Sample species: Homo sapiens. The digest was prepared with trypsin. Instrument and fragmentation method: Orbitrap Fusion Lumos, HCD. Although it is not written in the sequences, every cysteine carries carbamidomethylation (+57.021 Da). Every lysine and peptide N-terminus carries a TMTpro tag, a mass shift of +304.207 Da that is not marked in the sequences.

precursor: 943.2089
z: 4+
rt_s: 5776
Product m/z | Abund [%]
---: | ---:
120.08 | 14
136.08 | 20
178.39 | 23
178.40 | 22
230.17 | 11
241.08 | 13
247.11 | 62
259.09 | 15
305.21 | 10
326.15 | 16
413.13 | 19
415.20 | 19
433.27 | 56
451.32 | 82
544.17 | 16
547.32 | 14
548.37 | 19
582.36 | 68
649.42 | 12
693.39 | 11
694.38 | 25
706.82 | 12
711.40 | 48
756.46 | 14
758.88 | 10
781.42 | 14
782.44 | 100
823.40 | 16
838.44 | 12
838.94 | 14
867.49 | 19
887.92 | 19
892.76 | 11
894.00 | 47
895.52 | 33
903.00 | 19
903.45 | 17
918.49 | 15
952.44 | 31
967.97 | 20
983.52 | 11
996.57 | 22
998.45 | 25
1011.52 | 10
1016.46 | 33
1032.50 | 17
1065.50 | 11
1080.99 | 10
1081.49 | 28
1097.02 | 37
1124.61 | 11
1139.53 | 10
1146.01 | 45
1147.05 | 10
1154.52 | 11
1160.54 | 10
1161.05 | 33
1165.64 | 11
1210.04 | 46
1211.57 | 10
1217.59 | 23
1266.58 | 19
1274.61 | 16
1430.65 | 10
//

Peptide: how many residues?
23 amino acid residues.

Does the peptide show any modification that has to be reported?
Yes. Modification list: phosphorylation on S3.

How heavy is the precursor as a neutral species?
3768.806 Da, calculated as (m/z − 1.00728) × 4.

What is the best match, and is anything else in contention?
QPS[Phospho]KEEEEEEEEEQLNQTLAEMK
How sure: confident, 99%

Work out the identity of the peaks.
mz,ion
782.44,y4
451.32,y1
582.36,y2
433.27,b1
711.40,y3
1210.04,b14 2+
1146.01,b13 2+
1097.02,b13-H3PO4 2+
1161.05,b14-H3PO4 2+
895.52,y5
952.44,b10 2+
1081.49,b12 2+
1217.59,b15-H3PO4 2+
996.57,y6
967.97,b11-H3PO4 2+
887.92,b9 2+
1266.58,b15 2+
1032.50,b12-H3PO4 2+
903.45,b10-H3PO4 2+
1274.61,b16-H3PO4 2+
823.40,b8 2+
259.09,internal EE
838.94,b9-H3PO4 2+
241.08,internal EE-H2O
693.39,y3-H2O
758.88,b7 2+
305.21,tag ion